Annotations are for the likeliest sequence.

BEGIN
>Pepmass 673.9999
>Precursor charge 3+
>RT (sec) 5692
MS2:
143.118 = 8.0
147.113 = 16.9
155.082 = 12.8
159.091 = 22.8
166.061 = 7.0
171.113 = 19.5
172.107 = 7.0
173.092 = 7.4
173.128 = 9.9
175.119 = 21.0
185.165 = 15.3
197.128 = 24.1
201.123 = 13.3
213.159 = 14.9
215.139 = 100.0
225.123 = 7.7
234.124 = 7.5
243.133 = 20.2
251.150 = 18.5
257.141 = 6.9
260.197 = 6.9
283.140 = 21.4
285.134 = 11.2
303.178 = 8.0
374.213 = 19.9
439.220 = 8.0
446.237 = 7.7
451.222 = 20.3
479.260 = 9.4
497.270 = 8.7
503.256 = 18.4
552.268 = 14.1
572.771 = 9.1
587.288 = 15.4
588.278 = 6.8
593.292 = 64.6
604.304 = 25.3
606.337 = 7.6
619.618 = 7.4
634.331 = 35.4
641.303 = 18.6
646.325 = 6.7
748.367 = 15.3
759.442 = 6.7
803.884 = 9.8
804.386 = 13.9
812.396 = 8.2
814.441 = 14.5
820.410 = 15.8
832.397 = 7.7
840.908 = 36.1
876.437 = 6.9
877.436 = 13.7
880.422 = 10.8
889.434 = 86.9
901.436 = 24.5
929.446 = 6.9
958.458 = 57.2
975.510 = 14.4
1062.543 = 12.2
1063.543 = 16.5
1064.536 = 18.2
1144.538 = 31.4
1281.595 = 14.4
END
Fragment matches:
y1	175.119
y3	303.178
y4	374.213
y5	503.256
y6	604.304
y8	804.386
y9	901.436
y9²⁺	451.222
y10	958.458
y11	1144.538
y11²⁺	572.771
y12	1281.595
y12²⁺	641.303
y14²⁺	748.367
y15²⁺	812.396
y16²⁺	840.908
y17²⁺	889.434
y17³⁺	593.292
b2	243.133
b9	1062.543
y15-NH3²⁺	803.884
y16-NH3²⁺	832.397
y17-H2O²⁺	880.422
b2-H2O	225.123
a2	215.139
internal PG	155.082
internal AT	173.092
internal LH	251.150
internal PGQ	283.140
internal PGQTL	497.270
internal PGQTLH	634.331
imm W	159.091
Candidates, best first: {"ELPGQTLHWGPEATEAAGR": "99%"}
Mods: none; Theoretical neutral mass: 2018.9810 Da; Precursor error: -1.5 ppm; Protein: Protein scribble homolog (SCRIB, Q14160); Residues: 1241-1259; Protein's organism: Homo sapiens

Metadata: The study's record names Homo sapiens and Mus musculus. Proteolysis was carried out with trypsin. The mass spectrometer used for acquisition was Q Exactive.